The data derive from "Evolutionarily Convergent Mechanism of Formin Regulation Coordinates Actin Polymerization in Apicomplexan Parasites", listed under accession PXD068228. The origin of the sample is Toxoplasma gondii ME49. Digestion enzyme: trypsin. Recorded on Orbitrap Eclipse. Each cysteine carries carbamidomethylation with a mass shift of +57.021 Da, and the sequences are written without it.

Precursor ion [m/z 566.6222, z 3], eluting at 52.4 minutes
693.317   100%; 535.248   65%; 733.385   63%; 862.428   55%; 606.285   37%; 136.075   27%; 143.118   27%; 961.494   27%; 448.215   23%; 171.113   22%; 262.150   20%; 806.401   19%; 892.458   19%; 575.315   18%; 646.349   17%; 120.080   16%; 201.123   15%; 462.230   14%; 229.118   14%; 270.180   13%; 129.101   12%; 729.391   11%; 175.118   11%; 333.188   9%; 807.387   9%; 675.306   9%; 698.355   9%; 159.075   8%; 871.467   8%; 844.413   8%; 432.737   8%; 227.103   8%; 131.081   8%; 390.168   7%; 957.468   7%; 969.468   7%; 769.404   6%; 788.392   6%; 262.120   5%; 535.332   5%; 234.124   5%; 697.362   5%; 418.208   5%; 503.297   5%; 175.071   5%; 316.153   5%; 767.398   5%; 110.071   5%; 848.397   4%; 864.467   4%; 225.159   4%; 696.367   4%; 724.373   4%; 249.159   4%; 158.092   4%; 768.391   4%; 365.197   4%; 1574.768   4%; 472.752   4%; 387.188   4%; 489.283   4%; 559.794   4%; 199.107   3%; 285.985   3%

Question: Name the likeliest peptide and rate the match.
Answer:
1. LKNFPEYLSASGESR - 0.99

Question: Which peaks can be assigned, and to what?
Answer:
120.080,immonium F
131.081,internal-SA-CO
136.075,immonium Y
158.092,y(1)-NH3
159.075,internal-SA
175.118,y(1)
199.107,internal-PE-CO
201.123,internal-LS
225.159,b(2)-NH3
227.103,internal-PE
234.124,internal-NF-CO
262.120,internal-NF
262.150,y(2)
365.197,b(6)²⁺
390.168,internal-PEY
448.215,y(4)
503.297,b(4)
535.248,y(5)
606.285,y(6)
675.306,y(7)-H2O
693.317,y(7)
729.391,b(6)
788.392,y(8)-H2O
806.401,y(8)
864.467,a(7)
892.458,b(7)
969.468,y(9)

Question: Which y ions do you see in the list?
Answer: y1, y2, y4, y5, y6, y7, y8 and y9.

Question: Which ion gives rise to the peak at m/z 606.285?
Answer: m/z 606.285 is assigned as y(6), that is, the last 6 residues (ASGESR), charge 1+.

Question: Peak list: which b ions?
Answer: b4, b6 and b7.